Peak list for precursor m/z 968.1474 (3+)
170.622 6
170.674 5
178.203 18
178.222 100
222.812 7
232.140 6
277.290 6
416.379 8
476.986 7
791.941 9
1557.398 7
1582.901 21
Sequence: QQADFDDLC[Carbamidomethyl]NLPELTEGNLLK[GG]NLK
Reliability: 50%
Next best: QQADFDDLC[Carbamidomethyl]NLPELTEGNLLKNLK[GG] (10%); none of these (40%)
What each peak is for the first candidate: y13 2+ = 791.941 | y13 = 1582.901

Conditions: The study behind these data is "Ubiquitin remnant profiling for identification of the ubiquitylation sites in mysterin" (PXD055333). Species of origin: Homo sapiens. The sample: strain: HEK293T; material: cells; genotype: mysterin RZ finger mutant (H4509A) overexpression; extract: K-ε-GG ubiquitin remnant peptide enrichment. Digested with trypsin. Acquisition details: instrument Orbitrap Fusion Lumos, fragmentation HCD.